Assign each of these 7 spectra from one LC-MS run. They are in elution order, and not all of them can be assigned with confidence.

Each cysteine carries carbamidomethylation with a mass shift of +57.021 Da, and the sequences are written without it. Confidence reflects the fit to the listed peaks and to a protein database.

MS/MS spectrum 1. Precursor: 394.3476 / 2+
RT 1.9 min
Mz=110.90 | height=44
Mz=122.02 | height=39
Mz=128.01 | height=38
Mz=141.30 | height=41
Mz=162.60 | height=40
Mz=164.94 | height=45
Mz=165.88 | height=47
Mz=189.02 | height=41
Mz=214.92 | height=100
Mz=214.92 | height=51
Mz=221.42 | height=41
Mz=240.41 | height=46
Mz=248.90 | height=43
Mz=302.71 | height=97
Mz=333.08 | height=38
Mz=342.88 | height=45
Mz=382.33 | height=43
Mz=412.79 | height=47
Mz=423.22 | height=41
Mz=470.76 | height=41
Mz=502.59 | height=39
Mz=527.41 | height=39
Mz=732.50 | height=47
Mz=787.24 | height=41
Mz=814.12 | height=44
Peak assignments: nothing assigned
Candidate: unknown

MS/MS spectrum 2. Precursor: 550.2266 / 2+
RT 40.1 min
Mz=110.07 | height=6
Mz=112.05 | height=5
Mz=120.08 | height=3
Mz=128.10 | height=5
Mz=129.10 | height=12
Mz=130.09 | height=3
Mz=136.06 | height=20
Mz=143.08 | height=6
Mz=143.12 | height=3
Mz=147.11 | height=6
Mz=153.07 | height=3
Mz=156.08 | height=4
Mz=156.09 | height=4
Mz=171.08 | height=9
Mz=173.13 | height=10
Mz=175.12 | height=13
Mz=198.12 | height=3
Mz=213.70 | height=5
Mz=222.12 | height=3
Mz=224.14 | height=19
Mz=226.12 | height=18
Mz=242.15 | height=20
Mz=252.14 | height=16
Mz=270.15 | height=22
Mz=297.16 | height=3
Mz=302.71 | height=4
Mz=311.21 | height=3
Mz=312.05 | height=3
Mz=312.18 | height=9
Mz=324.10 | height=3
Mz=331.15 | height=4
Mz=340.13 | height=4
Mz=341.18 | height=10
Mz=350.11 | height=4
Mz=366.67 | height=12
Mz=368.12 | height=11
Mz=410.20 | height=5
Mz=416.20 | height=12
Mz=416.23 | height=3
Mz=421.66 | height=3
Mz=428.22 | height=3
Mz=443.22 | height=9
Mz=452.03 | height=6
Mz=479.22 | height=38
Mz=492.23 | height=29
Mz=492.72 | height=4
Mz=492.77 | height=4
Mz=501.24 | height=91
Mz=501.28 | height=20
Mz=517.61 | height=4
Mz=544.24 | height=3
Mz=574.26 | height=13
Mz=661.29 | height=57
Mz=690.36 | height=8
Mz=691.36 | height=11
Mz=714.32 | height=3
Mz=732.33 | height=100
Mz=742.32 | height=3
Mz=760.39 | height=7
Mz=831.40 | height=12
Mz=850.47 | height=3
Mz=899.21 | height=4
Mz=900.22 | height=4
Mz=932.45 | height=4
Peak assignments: y6 = 732.33, p-H3PO4++ = 501.24, y5 = 661.29, b3-H3PO4 = 270.15, y1 = 175.12, y4 = 574.26, y7 = 831.40, y7++ = 416.20, y6++ = 366.67, b3 = 368.12, b4-H3PO4 = 341.18, b2-H3PO4 = 171.08, y3 = 443.22, y2 = 312.18, imm. H = 110.07, a3 = 340.13, b3-H2O = 350.11, y5++ = 331.15, y8 = 932.45, y6-H2O = 714.32, b5-H3PO4 = 428.22
Candidate: S(ph)TVASMMHR
Certainty: 95%
Lower-ranked matches: ST(ph)VASMMHR 5%
The peaks do not settle the modification site.
Modified residues: phosphorylation on S1 | Molecular formula: C40H71N14O16PS2 | Bond coverage: 8 of 8

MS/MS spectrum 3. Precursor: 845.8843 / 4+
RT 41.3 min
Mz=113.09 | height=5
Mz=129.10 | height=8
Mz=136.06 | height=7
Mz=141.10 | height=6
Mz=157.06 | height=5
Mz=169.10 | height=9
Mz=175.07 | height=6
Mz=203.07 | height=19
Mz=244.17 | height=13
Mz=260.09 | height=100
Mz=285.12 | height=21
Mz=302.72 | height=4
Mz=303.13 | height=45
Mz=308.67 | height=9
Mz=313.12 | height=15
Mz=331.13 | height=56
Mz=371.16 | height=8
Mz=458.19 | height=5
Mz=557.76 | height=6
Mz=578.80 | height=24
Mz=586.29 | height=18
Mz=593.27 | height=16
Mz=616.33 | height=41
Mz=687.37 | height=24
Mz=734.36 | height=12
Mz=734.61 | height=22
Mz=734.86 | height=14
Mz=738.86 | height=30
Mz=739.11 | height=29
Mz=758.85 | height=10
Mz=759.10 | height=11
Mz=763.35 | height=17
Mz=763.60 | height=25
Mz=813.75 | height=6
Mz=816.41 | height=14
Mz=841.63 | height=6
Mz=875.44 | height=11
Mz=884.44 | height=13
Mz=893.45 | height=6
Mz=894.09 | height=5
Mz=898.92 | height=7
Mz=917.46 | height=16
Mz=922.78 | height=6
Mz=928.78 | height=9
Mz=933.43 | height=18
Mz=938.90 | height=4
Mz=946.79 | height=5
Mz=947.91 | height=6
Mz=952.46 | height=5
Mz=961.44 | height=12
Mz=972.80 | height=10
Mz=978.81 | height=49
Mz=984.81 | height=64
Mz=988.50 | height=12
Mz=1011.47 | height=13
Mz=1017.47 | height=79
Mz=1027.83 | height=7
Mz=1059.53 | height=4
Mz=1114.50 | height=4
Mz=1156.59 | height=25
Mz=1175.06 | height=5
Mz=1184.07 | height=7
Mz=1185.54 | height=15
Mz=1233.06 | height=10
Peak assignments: b3 = 260.09, y31+++ = 1017.47, b4 = 331.13, a4 = 303.13, y6 = 616.33, y12 = 1156.59, y12++ = 578.80, y7 = 687.37, b2 = 203.07, y18++ = 933.43, int PASDSK = 586.29, y9 = 917.46, b4-H2O = 313.12, y8 = 816.41, y18-H3PO4++ = 884.44, y2 = 244.17, y29+++ = 961.44, y10 = 988.50, y25++ = 1233.06, int AP = 169.10, y6++ = 308.67, int PASD = 371.16, y1-H2O = 129.10, y25-H3PO4++ = 1184.07, a2 = 175.07, p-NH3++++ = 841.63, int AP-CO = 141.10, y27+++ = 894.09, int PASDS = 458.19, y11 = 1059.53
Candidate: SDGAPASDSKPGSSEAAPSSKET(ph)PAATEAPSSTPK
Certainty: 35%
Lower-ranked matches: SDGAPASDSKPGSSEAAPSS(ph)KETPAATEAPSSTPK 25%; SDGAPASDSKPGSSEAAPS(ph)SKETPAATEAPSSTPK 25%; another sequence or form 15%
The peaks do not settle the modification site.
Source protein: Brain acid soluble protein 1 (BASP1, P80723) | Residues: 164-198 | Species: Homo sapiens

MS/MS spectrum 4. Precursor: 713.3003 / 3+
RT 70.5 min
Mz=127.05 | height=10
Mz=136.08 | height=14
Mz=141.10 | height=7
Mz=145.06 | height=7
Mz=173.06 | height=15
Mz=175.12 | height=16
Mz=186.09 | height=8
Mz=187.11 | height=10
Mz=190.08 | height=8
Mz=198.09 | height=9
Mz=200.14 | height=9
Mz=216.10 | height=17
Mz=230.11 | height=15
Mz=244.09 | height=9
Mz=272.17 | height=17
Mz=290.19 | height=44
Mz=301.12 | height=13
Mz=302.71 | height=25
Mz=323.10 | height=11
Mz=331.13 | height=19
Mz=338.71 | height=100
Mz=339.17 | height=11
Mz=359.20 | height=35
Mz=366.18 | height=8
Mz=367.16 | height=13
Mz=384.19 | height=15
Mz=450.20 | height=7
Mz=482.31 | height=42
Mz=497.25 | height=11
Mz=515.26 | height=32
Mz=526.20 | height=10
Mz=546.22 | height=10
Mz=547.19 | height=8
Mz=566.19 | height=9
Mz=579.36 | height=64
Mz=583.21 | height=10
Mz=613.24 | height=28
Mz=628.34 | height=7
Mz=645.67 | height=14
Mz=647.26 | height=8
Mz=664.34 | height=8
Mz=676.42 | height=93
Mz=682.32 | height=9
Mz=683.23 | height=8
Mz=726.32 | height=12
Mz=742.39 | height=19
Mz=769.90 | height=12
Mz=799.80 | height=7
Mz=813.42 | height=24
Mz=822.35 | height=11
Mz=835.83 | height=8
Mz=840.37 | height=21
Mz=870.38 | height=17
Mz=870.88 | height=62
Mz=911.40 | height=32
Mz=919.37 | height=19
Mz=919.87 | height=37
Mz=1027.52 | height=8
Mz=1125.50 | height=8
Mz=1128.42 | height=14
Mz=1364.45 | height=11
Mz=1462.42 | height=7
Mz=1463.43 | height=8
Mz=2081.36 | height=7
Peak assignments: y3 = 359.20, y5-H3PO4 = 515.26, y8 = 911.40, y5 = 613.24, y8-H3PO4 = 813.42, y7 = 840.37, int SQD = 331.13, y7-H3PO4 = 742.39, b2 = 216.10, y1 = 175.12, b4-H3PO4 = 384.19, b10 = 1128.42, y6 = 726.32, y7-H2O = 822.35, y4 = 526.20, b5 = 583.21, b5-NH3 = 566.19, b2-H2O = 198.09, y10-H3PO4 = 1027.52, y10 = 1125.50, y6-H3PO4 = 628.34
Candidate: QSS(ph)VTSQSQDVANLSS(ph)PSR
Certainty: 80%
Lower-ranked matches: QS(ph)SVTSQSQDVANLSS(ph)PSR 10%
The peaks do not settle the modification site.

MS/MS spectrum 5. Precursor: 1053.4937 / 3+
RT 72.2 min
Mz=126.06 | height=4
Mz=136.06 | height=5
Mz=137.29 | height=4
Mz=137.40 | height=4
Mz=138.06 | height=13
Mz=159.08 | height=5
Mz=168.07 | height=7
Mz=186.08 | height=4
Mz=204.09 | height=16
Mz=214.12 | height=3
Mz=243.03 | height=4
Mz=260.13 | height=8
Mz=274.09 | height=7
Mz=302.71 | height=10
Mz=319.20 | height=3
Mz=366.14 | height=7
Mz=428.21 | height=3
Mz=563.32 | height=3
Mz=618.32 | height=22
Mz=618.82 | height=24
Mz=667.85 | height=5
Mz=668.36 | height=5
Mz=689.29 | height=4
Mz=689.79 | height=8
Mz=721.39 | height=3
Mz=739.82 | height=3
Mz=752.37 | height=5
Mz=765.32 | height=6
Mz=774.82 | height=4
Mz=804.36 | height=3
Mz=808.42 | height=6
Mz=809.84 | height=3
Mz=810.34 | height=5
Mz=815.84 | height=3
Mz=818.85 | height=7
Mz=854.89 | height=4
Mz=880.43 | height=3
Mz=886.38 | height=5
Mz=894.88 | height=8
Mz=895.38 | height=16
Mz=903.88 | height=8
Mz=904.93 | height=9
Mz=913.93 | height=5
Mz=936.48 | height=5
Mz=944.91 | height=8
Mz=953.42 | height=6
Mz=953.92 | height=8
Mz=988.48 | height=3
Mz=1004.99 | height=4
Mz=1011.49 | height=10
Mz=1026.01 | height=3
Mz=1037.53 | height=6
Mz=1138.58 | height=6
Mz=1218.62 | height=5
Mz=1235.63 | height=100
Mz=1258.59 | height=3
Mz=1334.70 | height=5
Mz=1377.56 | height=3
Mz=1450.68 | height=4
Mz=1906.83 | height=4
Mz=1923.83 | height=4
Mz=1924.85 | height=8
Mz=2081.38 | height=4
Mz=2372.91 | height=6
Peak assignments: y12 = 1235.63, y12++ M+1 = 618.82, y12++ = 618.32, b11-H3PO4 = 1011.49, b3 = 260.13, b19-H2O++ M+1 = 953.92, b19 M+1 = 1924.85, b18-H2O++ = 903.88, b16++ = 818.85, y11 = 1138.58, y8 = 808.42, b19-H2O++ = 953.42, y10 = 1037.53, y13 = 1334.70, y13++ M+1 = 668.36, b16-H2O++ M+1 = 810.34, b2 = 159.08, y9 = 936.48, y13++ = 667.85, b19 = 1923.83, b19-NH3 = 1906.83, y5 = 563.32, y7 = 721.39, b16-H2O++ = 809.84, y3 = 319.20, b5 = 428.21
Candidate: SATPATDGRAT(ph)PATEESTVPTTQSSAMLATK
Certainty: 65%
Lower-ranked matches: SATPAT(ph)DGRATPATEESTVPTTQSSAMLATK 10%; SATPATDGRATPAT(ph)EESTVPTTQSSAMLATK 10%; another sequence or form 15%
The peaks do not settle the modification site.
Source protein: CaM kinase-like vesicle-associated protein (CAMKV, Q8NCB2) | Residues: 425-455 | Species: Homo sapiens

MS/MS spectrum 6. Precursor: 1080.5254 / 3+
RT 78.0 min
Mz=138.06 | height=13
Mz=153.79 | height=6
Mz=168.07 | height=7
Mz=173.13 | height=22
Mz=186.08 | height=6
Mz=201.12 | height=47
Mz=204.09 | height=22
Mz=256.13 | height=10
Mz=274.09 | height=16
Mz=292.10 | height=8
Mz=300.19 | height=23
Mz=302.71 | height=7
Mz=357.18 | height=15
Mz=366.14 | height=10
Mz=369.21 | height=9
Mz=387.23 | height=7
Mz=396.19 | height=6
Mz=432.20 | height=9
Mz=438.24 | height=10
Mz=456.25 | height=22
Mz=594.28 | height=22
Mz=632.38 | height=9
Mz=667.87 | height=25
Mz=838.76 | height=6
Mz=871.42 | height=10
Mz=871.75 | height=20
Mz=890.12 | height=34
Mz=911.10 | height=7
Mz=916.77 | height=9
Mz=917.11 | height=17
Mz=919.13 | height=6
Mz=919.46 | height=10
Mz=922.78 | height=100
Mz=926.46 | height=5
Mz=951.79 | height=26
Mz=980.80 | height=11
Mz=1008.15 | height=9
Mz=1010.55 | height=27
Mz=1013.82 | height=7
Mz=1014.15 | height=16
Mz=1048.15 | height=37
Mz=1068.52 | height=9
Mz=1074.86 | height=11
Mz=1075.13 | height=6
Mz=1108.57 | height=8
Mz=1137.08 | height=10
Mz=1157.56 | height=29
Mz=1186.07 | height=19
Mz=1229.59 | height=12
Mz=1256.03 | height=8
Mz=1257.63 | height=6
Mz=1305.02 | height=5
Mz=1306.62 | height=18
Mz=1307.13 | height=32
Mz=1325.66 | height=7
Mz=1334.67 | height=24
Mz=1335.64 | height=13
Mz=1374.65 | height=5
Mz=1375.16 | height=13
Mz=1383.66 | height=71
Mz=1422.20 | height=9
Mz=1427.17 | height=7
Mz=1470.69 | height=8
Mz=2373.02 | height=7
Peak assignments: y29++ = 1383.66, b2 = 201.12, y27++ M+1 = 1307.13, y23++ = 1157.56, y9 = 1010.55, y12++ = 667.87, y29-H3PO4++ = 1334.67, b3 = 300.19, a2 = 173.13, b5-H2O = 456.25, y24++ = 1186.07, y27++ = 1306.62, y32+++ M+1 = 1014.15, int PGTT = 357.18, y29-H2O++ M+1 = 1375.16, y25++ = 1229.59, p-NH3+++ = 1074.86, y31+++ = 980.80, int PGT = 256.13, y24-H3PO4++ = 1137.08, b4-H2O = 369.21, y3 = 432.20, y31++ = 1470.69, y23-H3PO4++ = 1108.57, y30++ = 1427.17, y32+++ = 1013.82, b4 = 387.23, int PGPGS = 396.19, y27-H3PO4++ = 1257.63, y29-H2O++ = 1374.65, b11 = 926.46
Candidate: TVVSSPGPGSGPGPGTTSGASS(ph)PARPATPLVPCR
Certainty: 55%
Lower-ranked matches: TVVSSPGPGSGPGPGTTSGAS(ph)SPARPATPLVPCR 10%; TVVSSPGPGSGPGPGTTS(ph)GASSPARPATPLVPCR 10%; TVVSSPGPGSGPGPGTT(ph)SGASSPARPATPLVPCR 5%; another sequence or form 20%
The peaks do not settle the modification site.
Source protein: SH3-containing GRB2-like protein 3-interacting protein 1 (SGIP1, Q9BQI5) | Residues: 421-454 | Species: Homo sapiens

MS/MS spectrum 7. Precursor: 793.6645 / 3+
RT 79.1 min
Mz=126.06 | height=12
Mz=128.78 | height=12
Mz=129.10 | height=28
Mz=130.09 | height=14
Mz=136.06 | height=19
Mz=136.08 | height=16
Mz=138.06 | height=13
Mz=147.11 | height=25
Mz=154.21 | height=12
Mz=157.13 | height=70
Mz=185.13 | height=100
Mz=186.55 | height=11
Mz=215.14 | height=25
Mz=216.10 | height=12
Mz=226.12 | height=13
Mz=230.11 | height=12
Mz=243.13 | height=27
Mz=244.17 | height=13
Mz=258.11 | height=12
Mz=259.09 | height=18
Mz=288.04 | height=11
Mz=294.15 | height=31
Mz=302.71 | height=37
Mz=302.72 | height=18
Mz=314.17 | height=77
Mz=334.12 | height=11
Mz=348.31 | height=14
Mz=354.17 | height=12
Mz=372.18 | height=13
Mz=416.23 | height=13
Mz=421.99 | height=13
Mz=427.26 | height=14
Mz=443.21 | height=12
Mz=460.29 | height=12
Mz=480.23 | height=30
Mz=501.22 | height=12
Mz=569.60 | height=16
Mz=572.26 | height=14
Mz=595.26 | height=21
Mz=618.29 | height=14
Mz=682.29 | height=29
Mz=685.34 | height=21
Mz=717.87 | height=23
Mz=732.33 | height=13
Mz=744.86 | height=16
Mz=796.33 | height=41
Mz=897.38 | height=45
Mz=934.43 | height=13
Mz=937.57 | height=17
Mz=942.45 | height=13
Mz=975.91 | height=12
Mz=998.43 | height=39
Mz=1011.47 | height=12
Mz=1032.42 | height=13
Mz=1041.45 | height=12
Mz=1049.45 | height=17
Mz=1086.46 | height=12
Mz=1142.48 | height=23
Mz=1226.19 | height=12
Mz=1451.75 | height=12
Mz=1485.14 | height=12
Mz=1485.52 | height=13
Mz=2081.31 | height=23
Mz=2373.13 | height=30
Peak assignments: b2 = 185.13, b3 = 314.17, a2 = 157.13, y7 = 897.38, y6 = 796.33, y8 = 998.43, y2 = 294.15, y3 = 480.23, y5 = 682.29, y1-H2O = 129.10, int EL = 243.13, int EL-CO = 215.14, y1 = 147.11, y10 = 1142.48, b6 = 685.34, y4 = 595.26, int EE = 259.09, y1-NH3 = 130.09, b4 = 427.26, y5-CH4SO = 618.29, b8 = 942.45, y3-CH4SO = 416.23, int ELE = 372.18, y6-CH4SO = 732.33, y8-CH4SO = 934.43, int ELEE = 501.22, int EQ-CO = 230.11, b9-H3PO4 = 1011.47, int TN = 216.10, int EQ = 258.11, int ELE-H2O = 354.17, int AELE = 443.21, int WM(ox) = 334.12
Candidate: IAELEEEQS(ph)QGSTTNSDWM(ox)K
Certainty: 95%
Modified residues: phosphorylation on S9 and oxidation on M19 | Molecular formula: C94H148N25O43PS | Bond coverage: 14 of 19 | Source protein: Microtubule-associated protein 1B (MAP1B, P46821) | Residues: 328-347 | Species: Homo sapiens

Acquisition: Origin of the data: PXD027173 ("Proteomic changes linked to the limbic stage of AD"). The specimen is from Homo sapiens. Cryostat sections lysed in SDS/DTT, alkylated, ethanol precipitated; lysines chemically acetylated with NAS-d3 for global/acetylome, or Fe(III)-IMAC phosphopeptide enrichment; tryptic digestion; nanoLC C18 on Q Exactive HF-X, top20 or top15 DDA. Conditions of this sample: material: brain tissue, perirhinal cortex; clinical group: Alzheimer's disease (Braak stage III-IV); extract: Fe(III)-IMAC phosphopeptide enrichment. The digest was prepared with trypsin. These are HCD spectra.